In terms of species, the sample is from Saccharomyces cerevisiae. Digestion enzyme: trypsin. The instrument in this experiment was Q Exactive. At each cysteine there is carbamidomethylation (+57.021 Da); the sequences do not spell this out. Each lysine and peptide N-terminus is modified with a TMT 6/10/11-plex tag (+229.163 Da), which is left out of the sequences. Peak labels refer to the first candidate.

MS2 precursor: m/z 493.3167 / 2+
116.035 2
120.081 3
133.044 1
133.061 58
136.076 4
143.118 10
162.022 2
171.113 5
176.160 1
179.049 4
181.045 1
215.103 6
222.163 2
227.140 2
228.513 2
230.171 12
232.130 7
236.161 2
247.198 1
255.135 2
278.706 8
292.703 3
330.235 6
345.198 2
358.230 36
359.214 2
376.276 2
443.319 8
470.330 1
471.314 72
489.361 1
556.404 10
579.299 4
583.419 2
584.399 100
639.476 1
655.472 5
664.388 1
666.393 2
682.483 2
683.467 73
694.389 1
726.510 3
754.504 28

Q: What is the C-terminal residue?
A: Asparagine, i.e. N.

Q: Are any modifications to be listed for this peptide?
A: No modifications to list.

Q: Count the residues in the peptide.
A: Residues: 7.

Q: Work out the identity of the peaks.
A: y(1) +N 133.06; y(2) +V 232.13; b(1) +Q 358.23; b(2) +L 471.31; b(3) +I 584.40; b(4) +V 683.47; b(5) +A 754.50; y(1)-NH3 116.04; y(2)-NH3 215.10; a(1) 330.24; a(2) 443.32; a(3) 556.40; a(4) 655.47; a(5) 726.51; internal-VA-CO 143.12; internal-VA 171.11; intact tag 230.17

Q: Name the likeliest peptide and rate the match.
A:
#1 QLIVAVN | confident, 99%

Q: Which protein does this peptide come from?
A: Elongation factor 1-alpha (TEF1, P02994), residues 147 to 153.

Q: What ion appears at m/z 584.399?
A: What appears at m/z 584.399 is b(3), namely the first 3 residues (QLI), charge 1+.